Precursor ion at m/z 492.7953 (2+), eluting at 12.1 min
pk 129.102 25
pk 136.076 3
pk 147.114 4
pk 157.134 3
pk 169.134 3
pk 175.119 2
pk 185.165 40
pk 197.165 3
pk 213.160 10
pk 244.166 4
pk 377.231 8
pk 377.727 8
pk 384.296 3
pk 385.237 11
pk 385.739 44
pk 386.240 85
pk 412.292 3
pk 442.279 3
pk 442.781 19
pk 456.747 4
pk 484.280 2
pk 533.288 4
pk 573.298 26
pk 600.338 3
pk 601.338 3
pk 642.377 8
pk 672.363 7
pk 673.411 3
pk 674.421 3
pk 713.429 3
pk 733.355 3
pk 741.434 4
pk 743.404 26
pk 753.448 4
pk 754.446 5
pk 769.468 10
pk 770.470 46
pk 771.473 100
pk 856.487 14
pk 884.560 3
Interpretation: KLAVPTAER, very likely, 90%
Theoretical neutral mass: 983.5764 Da; Mass error: -0.3 ppm; Bonds covered: 5 of 8; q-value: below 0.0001; From protein: Carbamoyl phosphate synthase large chain (carB, B2URJ1); Location: 427-435; Precursor neutral mass: 983.576 Da; Order not shown by the fragments: P5-E8
Fragment ions: 175.119 -> y1; 573.298 -> y5; 672.363 -> y6; 743.404 -> y7; 856.487 -> y8; 412.292 -> b4; 384.296 -> a4; 484.280 -> prec-NH3(2+)

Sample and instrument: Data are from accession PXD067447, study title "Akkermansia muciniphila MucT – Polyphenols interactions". Sample origin: Akkermansia muciniphila ATCC BAA-835. Conditions of this sample: strain: MucT (ATCC BAA-835); material: cells; medium: basal medium; treatment: vehicle control; time: 12 h. Peptides were generated by digestion with trypsin. Fragment spectra were generated by HCD and measured on Orbitrap Exploris 480.